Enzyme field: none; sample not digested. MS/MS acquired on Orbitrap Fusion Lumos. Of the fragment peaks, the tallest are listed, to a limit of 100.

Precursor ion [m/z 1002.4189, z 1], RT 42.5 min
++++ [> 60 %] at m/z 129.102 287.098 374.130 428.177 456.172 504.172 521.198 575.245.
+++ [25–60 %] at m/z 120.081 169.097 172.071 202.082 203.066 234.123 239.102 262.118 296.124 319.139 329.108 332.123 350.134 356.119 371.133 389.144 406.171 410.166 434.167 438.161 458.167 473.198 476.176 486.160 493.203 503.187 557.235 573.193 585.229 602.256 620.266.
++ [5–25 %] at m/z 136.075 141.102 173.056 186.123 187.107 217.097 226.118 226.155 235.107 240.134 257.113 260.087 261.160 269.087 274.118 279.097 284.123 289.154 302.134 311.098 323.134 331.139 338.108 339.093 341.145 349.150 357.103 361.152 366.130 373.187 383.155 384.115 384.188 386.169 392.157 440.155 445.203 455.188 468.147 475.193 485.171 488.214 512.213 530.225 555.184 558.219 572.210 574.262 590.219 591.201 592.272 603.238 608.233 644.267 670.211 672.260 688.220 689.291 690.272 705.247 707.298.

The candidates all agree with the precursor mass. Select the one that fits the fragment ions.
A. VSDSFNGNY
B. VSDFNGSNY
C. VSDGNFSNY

The peptide is VSDGNFSNY (C).

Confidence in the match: confident, 99%
Matched peaks: 456.172 b5-NH3, 120.081 F immonium, 620.266 b6, 473.198 b5, 296.124 y2, 602.256 b6-H2O, 603.238 b6-NH3, 187.107 b2, 690.272 b7-NH3, 592.272 a6, 455.188 b5-H2O, 512.213 y4-H2O, 530.225 y4, 644.267 y5, 383.155 y3, 689.291 b7-H2O, 136.075 Y immonium, 341.145 b4-H2O, 445.203 a5, 707.298 b7, 302.134 b3